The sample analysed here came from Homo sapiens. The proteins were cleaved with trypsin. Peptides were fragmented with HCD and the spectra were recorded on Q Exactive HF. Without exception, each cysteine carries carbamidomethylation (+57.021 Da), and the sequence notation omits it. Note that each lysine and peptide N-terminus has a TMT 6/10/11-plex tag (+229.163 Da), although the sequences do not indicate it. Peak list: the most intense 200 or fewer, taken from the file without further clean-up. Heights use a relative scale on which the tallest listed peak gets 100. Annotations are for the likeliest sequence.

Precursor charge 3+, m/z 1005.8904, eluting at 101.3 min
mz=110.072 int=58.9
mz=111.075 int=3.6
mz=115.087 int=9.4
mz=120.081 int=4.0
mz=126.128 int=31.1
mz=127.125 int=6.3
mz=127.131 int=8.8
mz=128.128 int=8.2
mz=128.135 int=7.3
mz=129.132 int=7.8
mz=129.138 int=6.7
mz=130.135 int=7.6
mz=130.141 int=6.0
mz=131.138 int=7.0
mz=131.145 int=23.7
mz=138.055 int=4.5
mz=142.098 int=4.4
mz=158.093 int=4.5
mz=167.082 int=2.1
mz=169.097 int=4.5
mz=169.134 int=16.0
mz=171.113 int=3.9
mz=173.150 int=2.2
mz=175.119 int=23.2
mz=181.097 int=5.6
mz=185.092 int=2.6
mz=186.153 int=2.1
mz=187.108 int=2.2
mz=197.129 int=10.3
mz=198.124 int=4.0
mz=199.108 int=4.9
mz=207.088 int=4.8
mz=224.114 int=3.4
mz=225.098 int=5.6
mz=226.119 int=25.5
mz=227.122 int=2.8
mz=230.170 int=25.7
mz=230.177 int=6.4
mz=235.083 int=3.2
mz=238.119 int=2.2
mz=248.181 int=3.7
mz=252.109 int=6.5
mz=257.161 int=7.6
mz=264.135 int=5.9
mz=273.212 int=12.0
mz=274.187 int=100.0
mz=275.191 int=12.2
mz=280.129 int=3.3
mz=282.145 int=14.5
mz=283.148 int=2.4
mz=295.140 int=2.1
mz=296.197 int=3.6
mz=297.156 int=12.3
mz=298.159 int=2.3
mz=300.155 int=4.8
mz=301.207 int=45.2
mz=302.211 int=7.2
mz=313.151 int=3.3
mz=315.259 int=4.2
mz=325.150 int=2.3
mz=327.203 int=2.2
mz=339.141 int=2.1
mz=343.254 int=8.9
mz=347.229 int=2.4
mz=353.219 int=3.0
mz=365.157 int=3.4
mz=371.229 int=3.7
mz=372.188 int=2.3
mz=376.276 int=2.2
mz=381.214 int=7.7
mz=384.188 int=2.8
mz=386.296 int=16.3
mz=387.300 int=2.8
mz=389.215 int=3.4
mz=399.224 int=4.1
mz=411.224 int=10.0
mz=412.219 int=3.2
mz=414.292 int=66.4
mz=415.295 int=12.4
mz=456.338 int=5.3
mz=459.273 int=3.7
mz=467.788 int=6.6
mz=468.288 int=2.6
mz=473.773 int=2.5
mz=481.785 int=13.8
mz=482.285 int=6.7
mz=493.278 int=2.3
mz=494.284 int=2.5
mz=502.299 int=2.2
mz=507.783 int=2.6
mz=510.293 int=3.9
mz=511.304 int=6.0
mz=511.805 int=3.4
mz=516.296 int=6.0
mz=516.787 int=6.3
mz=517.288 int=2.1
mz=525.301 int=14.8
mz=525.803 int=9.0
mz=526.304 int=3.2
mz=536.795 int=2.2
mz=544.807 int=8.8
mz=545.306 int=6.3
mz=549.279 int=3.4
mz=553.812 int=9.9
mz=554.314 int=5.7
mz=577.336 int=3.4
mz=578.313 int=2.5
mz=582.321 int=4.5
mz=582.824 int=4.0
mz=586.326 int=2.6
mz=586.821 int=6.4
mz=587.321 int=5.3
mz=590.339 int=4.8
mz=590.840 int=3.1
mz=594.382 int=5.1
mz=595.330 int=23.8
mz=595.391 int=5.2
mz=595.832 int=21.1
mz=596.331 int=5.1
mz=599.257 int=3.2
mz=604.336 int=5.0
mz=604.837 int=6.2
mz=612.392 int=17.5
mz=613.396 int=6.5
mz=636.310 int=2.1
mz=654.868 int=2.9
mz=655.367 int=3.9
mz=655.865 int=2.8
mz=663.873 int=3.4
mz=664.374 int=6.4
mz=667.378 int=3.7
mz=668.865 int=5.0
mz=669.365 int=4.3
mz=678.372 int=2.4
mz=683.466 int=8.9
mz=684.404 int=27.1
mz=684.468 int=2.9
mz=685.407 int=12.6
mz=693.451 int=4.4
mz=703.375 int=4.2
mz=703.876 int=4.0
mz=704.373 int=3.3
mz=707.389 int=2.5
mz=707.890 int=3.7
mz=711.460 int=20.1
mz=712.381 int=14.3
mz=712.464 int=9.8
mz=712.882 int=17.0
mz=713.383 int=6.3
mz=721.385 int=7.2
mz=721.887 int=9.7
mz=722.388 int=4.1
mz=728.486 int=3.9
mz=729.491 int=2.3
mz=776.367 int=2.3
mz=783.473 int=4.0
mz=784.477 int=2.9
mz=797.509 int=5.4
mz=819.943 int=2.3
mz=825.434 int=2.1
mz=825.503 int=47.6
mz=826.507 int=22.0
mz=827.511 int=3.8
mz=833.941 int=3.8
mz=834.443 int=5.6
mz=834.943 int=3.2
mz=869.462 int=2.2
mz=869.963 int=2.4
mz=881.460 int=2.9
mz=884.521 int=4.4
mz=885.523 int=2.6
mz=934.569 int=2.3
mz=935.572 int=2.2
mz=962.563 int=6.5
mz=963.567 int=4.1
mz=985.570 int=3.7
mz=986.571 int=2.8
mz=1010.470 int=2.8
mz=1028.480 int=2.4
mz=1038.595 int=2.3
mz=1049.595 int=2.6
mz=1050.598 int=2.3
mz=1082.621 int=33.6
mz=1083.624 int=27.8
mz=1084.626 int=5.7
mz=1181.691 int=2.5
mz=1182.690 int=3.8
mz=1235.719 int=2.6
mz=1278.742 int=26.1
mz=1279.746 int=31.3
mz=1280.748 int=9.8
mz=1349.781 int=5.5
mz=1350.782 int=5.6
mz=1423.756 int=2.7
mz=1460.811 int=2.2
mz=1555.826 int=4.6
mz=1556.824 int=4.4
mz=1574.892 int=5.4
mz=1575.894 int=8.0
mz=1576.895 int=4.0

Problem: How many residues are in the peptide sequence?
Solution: Residues: 27.

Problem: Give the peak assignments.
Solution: y1 +R at 175.119, y2 +V at 274.187, y3 +D at 389.215, y6 +PVV at 684.404, y7 +V at 783.473, y8 +T at 884.521, y9 +T at 985.570, y10 +P at 1082.621, y11 +V at 1181.691, y12 +P at 1278.742, y13 +A at 1349.781, y15 +PQ at 1574.892, b1 +A at 301.207, b2 +I at 414.292, b4 +PT at 612.392, b5 +V at 711.460, b6 +N at 825.503, b7 +H at 962.563, b7++ at 481.785, b8 +S at 1049.595, b8++ at 525.301, b9++ +G at 553.812, b10++ +T at 604.336, b12++ +FS at 721.385, b14++ +PQ at 833.941, b15++ +A at 869.462, y1-NH3 at 158.093, y2-NH3 at 257.161, y3-NH3 at 372.188, y6-NH3 at 667.378, y14-NH3 at 1460.811, b4-H2O at 594.382, b5-H2O at 693.451, b8-H2O++ at 516.296, b8-NH3++ at 516.787, b9-H2O++ at 544.807, b10-H2O++ at 595.330, b11-H2O++ at 668.865, b12-H2O at 1423.756, b12-H2O++ at 712.381, b14-NH3++ at 825.434, a1 at 273.212, a2 at 386.296, a5 at 683.466, a6 at 797.509, a7 at 934.569, int. SP-H2O at 167.082, int. AP at 169.097, int. PV-CO at 169.134, int. PT-CO at 171.113, int. PT-H2O at 181.097, int. SP at 185.092, int. PV at 197.129, int. PQ-CO at 198.124, int. PT at 199.108, int. HS-H2O at 207.088, int. NH-CO at 224.114, int. HS at 225.098, int. PQ at 226.119, int. NH at 252.109, int. PTT-H2O at 282.145, int. SPQ-H2O at 295.140, int. VPV at 296.197, int. PQA at 297.156, int. PTT at 300.155, int. SPQ at 313.151, int. NHS at 339.141, int. SPQA at 384.188, int. VPTT at 399.224, int. PVVD at 411.224, int. PTVN at 412.219, int. PQAPV at 493.278, int. PVVDV at 510.293, int. PTVNH at 549.279, int. PTVNHS at 636.310, immonium H at 110.072, immonium F at 120.081, tag ion at 230.170, reporter at 126.128, reporter at 127.125, reporter at 127.131, reporter at 128.128, reporter at 128.135, reporter at 129.132, reporter at 129.138, reporter at 130.135, reporter at 130.141, reporter at 131.138, reporter at 131.145, immonium H M+1 at 111.075, int. PQ M+1 at 227.122, y2 M+1 at 275.191, int. PTT-H2O M+1 at 283.148, int. PQA M+1 at 298.159, b1 M+1 at 302.211, a2 M+1 at 387.300, b2 M+1 at 415.295, b7++ M+1 at 482.285, b8-NH3++ M+1 at 517.288, b8++ M+1 at 525.803, b8++ M+2 at 526.304, b9-H2O++ M+1 at 545.306, b9++ M+1 at 554.314, b10-H2O++ M+1 at 595.832, b10-H2O++ M+2 at 596.331, b10++ M+1 at 604.837, b4 M+1 at 613.396, b11-H2O++ M+1 at 669.365, a5 M+1 at 684.468, y6 M+1 at 685.407, b5 M+1 at 712.464, b12-H2O++ M+1 at 712.882, b12-H2O++ M+2 at 713.383, b12++ M+1 at 721.887, b12++ M+2 at 722.388, y7 M+1 at 784.477, b6 M+1 at 826.507, b6 M+2 at 827.511, b14++ M+1 at 834.443, b14++ M+2 at 834.943, b15++ M+1 at 869.963, y8 M+1 at 885.523, a7 M+1 at 935.572, b7 M+1 at 963.567, y9 M+1 at 986.571, b8 M+1 at 1050.598, y10 M+1 at 1083.624, y10 M+2 at 1084.626, y12 M+1 at 1279.746, y12 M+2 at 1280.748, y13 M+1 at 1350.782, y15 M+1 at 1575.894, y15 M+2 at 1576.895

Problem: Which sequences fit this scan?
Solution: AIPTVNHSGTFSPQAPVPTTVPVVDVR
Probability: 0.99

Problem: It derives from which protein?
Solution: Serine/threonine-protein kinase N2 (PKN2, Q16513), residues 524 to 550.

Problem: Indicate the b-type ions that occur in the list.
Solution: b1, b2, b4, b5, b6, b7, b8, b9, b10, b12, b14 and b15.

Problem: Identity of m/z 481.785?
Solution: For m/z 481.785, the assignment is b7++: the first 7 residues (AIPTVNH), charge 2+.

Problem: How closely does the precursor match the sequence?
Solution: Calculation gives m/z 1005.8870, hence an error of +3.4 ppm.